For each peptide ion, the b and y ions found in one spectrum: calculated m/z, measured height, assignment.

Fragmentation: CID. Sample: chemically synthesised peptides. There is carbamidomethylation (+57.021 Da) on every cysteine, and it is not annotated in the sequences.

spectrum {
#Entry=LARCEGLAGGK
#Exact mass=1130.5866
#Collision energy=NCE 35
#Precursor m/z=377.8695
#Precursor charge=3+
(131.081 1) [y3^2],
(147.113 2) [y1],
(166.600 6) [y4^2],
(171.118 2) [b3^2],
(185.128 9) [b2],
(204.134 2) [y2],
(223.142 4) [y5^2],
(251.134 3) [b4^2],
(251.653 3) [y6^2],
(261.156 31) [y3],
(315.655 14) [b5^2],
(316.174 5) [y7^2],
(332.193 100) [y4],
(341.230 4) [b3],
(344.166 21) [b6^2],
(396.189 2) [y8^2],
(400.708 30) [b7^2],
(436.226 12) [b8^2],
(445.277 15) [y5],
(474.240 54) [y9^2],
(493.248 1) [b10^2],
(501.260 7) [b4],
(502.298 24) [y6],
(509.759 68) [y10^2],
(630.303 4) [b5],
(631.341 3) [y7],
(687.324 19) [b6],
(791.372 1) [y8],
(800.408 4) [b7],
(871.445 1) [b8]
}

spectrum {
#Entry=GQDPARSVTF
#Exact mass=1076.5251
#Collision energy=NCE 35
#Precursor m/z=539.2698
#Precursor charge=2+
(166.086 13) [y1],
(186.087 9) [b2],
(267.134 66) [y2],
(301.114 21) [b3],
(305.171 1) [y5^2],
(313.156 1) [b6^2],
(366.202 1) [y3],
(389.216 10) [y7^2],
(398.167 2) [b4],
(406.206 7) [b8^2],
(446.730 5) [y8^2],
(453.234 4) [y4],
(456.730 100) [b9^2],
(469.204 2) [b5],
(609.336 3) [y5],
(625.305 13) [b6],
(680.373 1) [y6],
(712.337 3) [b7],
(777.425 47) [y7],
(811.406 98) [b8],
(892.452 32) [y8],
(912.453 34) [b9]
}

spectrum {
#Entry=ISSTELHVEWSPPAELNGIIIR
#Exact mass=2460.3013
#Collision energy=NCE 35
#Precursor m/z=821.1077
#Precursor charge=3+
(286.200 1) [y5^2],
(288.155 1) [b3],
(288.203 1) [y2],
(384.698 1) [b7^2],
(389.203 1) [b4],
(401.287 3) [y3],
(434.232 1) [b8^2],
(464.285 1) [y8^2],
(514.371 1) [y4],
(518.246 1) [b5],
(548.330 7) [y10^2],
(571.393 3) [y5],
(591.793 1) [b10^2],
(596.856 100) [y11^2],
(635.309 4) [b11^2],
(640.372 10) [y12^2],
(683.836 6) [b12^2],
(685.436 7) [y6],
(732.362 4) [b13^2],
(733.412 2) [y13^2],
(767.880 4) [b14^2],
(768.389 5) [b7],
(797.933 2) [y14^2],
(798.520 11) [y7],
(832.402 2) [b15^2],
(847.467 1) [y15^2],
(867.457 2) [b8],
(888.944 3) [b16^2],
(915.997 1) [y16^2],
(927.562 3) [y8],
(945.965 3) [b17^2],
(972.539 2) [y17^2],
(974.476 2) [b18^2],
(996.500 3) [b9],
(998.599 2) [y9],
(1031.018 5) [b19^2],
(1037.060 1) [y18^2],
(1087.560 3) [b20^2],
(1087.584 3) [y19^2],
(1095.652 11) [y10],
(1131.100 3) [y20^2],
(1144.102 2) [b21^2],
(1182.579 6) [b10],
(1192.705 6) [y11],
(1269.611 27) [b11],
(1279.737 1) [y12],
(1366.664 1) [b12],
(1465.816 1) [y13],
(1534.754 1) [b14],
(1663.796 1) [b15],
(1776.880 1) [b16]
}

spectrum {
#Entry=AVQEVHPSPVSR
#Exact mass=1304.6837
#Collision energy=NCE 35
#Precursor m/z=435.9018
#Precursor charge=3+
(171.113 10) [b2],
(175.119 1) [y1],
(181.113 1) [y3^2],
(229.640 1) [y4^2],
(262.151 1) [y2],
(273.156 1) [y5^2],
(299.171 3) [b3],
(321.682 2) [y6^2],
(332.674 1) [b6^2],
(361.219 1) [y3],
(381.201 1) [b7^2],
(390.212 4) [y7^2],
(424.717 1) [b8^2],
(428.214 1) [b4],
(439.746 1) [y8^2],
(458.272 1) [y4],
(504.267 9) [y9^2],
(522.777 1) [b10^2],
(527.282 1) [b5],
(545.304 1) [y5],
(566.293 1) [b11^2],
(568.296 100) [y10^2],
(617.831 1) [y11^2],
(642.357 2) [y6],
(664.341 1) [b6],
(779.416 1) [y7],
(848.426 1) [b8],
(878.484 1) [y8]
}

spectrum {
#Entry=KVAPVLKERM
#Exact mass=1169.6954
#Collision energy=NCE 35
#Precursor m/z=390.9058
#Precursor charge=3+
(150.058 1) [y1],
(150.108 1) [b3^2],
(218.105 1) [y3^2],
(228.171 1) [b2],
(248.168 1) [b5^2],
(282.152 7) [y4^2],
(299.208 1) [b3],
(304.710 1) [b6^2],
(306.159 2) [y2],
(338.694 6) [y5^2],
(388.228 1) [y6^2],
(396.261 1) [b4],
(433.279 1) [b8^2],
(435.202 14) [y3],
(436.755 23) [y7^2],
(472.273 41) [y8^2],
(495.329 21) [b5],
(511.329 1) [b9^2],
(521.807 100) [y9^2],
(563.297 11) [y4],
(608.413 2) [b6],
(676.381 3) [y5],
(736.508 1) [b7],
(775.449 1) [y6],
(865.551 1) [b8],
(872.502 1) [y7]
}

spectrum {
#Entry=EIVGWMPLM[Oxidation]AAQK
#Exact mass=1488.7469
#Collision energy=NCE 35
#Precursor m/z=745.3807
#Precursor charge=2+
(243.134 5) [b2],
(275.171 1) [y2],
(339.186 1) [y6^2],
(342.202 4) [b3],
(346.208 4) [y3],
(387.713 1) [y7^2],
(399.224 3) [b4],
(417.246 12) [y4],
(453.233 1) [y8^2],
(546.272 7) [y9^2],
(564.281 6) [y5],
(574.783 8) [y10^2],
(585.303 21) [b5],
(624.317 51) [y11^2],
(677.365 6) [y6],
(716.344 36) [b6],
(774.418 100) [y7],
(813.396 2) [b7],
(905.458 75) [y8],
(926.480 5) [b8],
(1073.516 9) [b9],
(1091.538 14) [y9],
(1144.553 5) [b10],
(1148.559 29) [y10],
(1215.590 5) [b11],
(1247.628 4) [y11],
(1343.649 5) [b12],
(1360.712 1) [y12]
}

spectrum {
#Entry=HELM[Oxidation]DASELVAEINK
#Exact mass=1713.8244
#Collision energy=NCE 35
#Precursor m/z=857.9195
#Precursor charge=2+
(261.156 14) [y2],
(267.109 30) [b2],
(374.240 28) [y3],
(380.193 16) [b3],
(458.261 2) [y8^2],
(465.187 4) [b8^2],
(503.282 28) [y4],
(521.729 17) [b9^2],
(527.228 18) [b4],
(537.295 3) [y10^2],
(571.263 21) [b10^2],
(574.320 94) [y5],
(594.809 3) [y11^2],
(606.782 14) [b11^2],
(642.255 53) [b5],
(668.327 6) [y12^2],
(671.303 10) [b12^2],
(673.388 42) [y6],
(713.292 28) [b6],
(784.867 9) [b14^2],
(786.472 42) [y7],
(789.390 5) [y14^2],
(800.324 24) [b7],
(915.515 26) [y8],
(929.367 43) [b8],
(1002.547 70) [y9],
(1042.451 59) [b9],
(1073.584 80) [y10],
(1141.519 97) [b10],
(1188.611 60) [y11],
(1212.557 48) [b11],
(1335.646 41) [y12],
(1341.599 64) [b12],
(1448.730 100) [y13],
(1454.683 41) [b13],
(1568.726 11) [b14],
(1577.773 15) [y14]
}

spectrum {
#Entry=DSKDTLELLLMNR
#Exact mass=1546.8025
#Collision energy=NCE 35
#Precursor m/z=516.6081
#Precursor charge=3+
(166.084 1) [b3^2],
(175.119 2) [y1],
(203.066 1) [b2],
(223.598 1) [b4^2],
(267.147 6) [y4^2],
(274.122 1) [b5^2],
(289.162 17) [y2],
(323.689 10) [y5^2],
(330.664 2) [b6^2],
(331.161 6) [b3],
(380.231 10) [y6^2],
(395.185 5) [b7^2],
(420.202 100) [y3],
(444.752 4) [y7^2],
(451.727 30) [b8^2],
(501.294 7) [y8^2],
(508.269 92) [b9^2],
(533.286 90) [y4],
(547.236 2) [b5],
(564.811 91) [b10^2],
(609.332 1) [y10^2],
(630.331 26) [b11^2],
(646.370 17) [y5],
(660.320 8) [b6],
(673.379 4) [y11^2],
(687.353 6) [b12^2],
(716.895 1) [y12^2],
(759.455 4) [y6],
(789.362 17) [b7],
(888.497 1) [y7],
(902.447 31) [b8],
(1001.581 1) [y8],
(1015.531 16) [b9],
(1128.615 1) [b10]
}

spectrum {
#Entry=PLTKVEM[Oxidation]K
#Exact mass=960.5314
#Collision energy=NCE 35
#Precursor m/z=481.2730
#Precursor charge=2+
(147.113 16) [y1],
(211.144 41) [b2],
(270.181 6) [b5^2],
(294.148 40) [y2],
(312.192 23) [b3],
(334.703 8) [b6^2],
(376.205 8) [y6^2],
(408.220 17) [b7^2],
(423.191 89) [y3],
(432.747 100) [y7^2],
(440.287 16) [b4],
(522.259 8) [y4],
(539.355 49) [b5],
(650.354 34) [y5],
(668.398 8) [b6],
(751.402 69) [y6],
(815.433 36) [b7],
(864.486 28) [y7]
}

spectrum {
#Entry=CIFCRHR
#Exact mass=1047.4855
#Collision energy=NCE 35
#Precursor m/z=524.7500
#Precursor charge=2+
(175.119 44) [y1],
(274.122 16) [b2],
(312.178 30) [y2],
(314.658 6) [y4^2],
(369.165 3) [b5^2],
(388.193 100) [y5^2],
(421.190 8) [b3],
(437.694 8) [b6^2],
(444.735 6) [y6^2],
(468.279 18) [y3],
(581.221 2) [b4],
(628.310 5) [y4],
(737.322 35) [b5],
(775.378 7) [y5],
(874.381 86) [b6],
(888.462 1) [y6]
}

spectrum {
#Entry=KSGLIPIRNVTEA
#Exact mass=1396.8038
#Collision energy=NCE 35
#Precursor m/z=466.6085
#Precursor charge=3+
(216.134 1) [b2],
(219.098 4) [y2],
(250.166 1) [b5^2],
(273.156 1) [b3],
(298.692 1) [b6^2],
(320.145 5) [y3],
(345.182 1) [y6^2],
(355.234 1) [b7^2],
(386.240 2) [b4],
(401.725 1) [y7^2],
(419.214 2) [y4],
(433.285 4) [b8^2],
(450.251 10) [y8^2],
(490.306 1) [b9^2],
(499.324 8) [b5],
(533.257 1) [y5],
(539.840 18) [b10^2],
(563.335 1) [y10^2],
(590.364 41) [b11^2],
(596.377 1) [b6],
(635.362 11) [y12^2],
(654.885 100) [b12^2],
(689.358 1) [y6],
(709.461 1) [b7],
(802.442 1) [y7],
(865.562 1) [b8],
(899.495 1) [y8],
(1012.579 1) [y9],
(1078.673 1) [b10],
(1125.663 1) [y10],
(1182.684 1) [y11]
}

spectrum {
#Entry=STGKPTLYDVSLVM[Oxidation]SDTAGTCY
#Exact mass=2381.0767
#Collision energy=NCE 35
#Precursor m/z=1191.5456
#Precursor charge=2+
(342.112 3) [y2],
(374.203 2) [b4],
(443.159 4) [y3],
(471.256 1) [b5],
(500.181 8) [y4],
(571.218 8) [y5],
(572.304 7) [b6],
(575.293 1) [b11^2],
(672.266 14) [y6],
(681.369 3) [b13^2],
(685.388 14) [b7],
(754.887 1) [b14^2],
(787.293 5) [y7],
(848.451 34) [b8],
(855.916 1) [b16^2],
(874.325 22) [y8],
(906.440 3) [b17^2],
(941.959 2) [b18^2],
(963.478 33) [b9],
(970.469 3) [b19^2],
(1021.360 68) [y9],
(1062.547 86) [b10],
(1068.995 7) [y19^2],
(1101.009 15) [b21^2],
(1120.429 46) [y10],
(1149.579 30) [b11],
(1233.513 13) [y11],
(1262.663 61) [b12],
(1320.545 54) [y12],
(1361.731 100) [b13],
(1419.613 17) [y13],
(1508.766 33) [b14],
(1534.640 15) [y14],
(1595.799 9) [b15],
(1697.703 15) [y15],
(1710.825 18) [b16],
(1810.787 4) [y16],
(1811.873 19) [b17],
(1882.910 38) [b18],
(1911.835 1) [y17],
(1939.932 8) [b19]
}

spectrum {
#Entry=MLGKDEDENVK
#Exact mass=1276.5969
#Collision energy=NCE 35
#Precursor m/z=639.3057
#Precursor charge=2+
(245.132 8) [b2],
(246.181 10) [y2],
(302.153 11) [b3],
(337.663 2) [b6^2],
(360.224 7) [y3],
(395.176 11) [b7^2],
(424.685 11) [y7^2],
(430.248 8) [b4],
(489.267 64) [y4],
(516.719 30) [b9^2],
(517.243 100) [y9^2],
(545.275 20) [b5],
(566.253 16) [b10^2],
(604.294 40) [y5],
(674.318 5) [b6],
(733.336 19) [y6],
(789.345 45) [b7],
(848.363 60) [y7],
(918.387 2) [b8],
(976.458 15) [y8],
(1032.430 9) [b9],
(1033.480 65) [y9],
(1131.499 33) [b10],
(1146.564 2) [y10]
}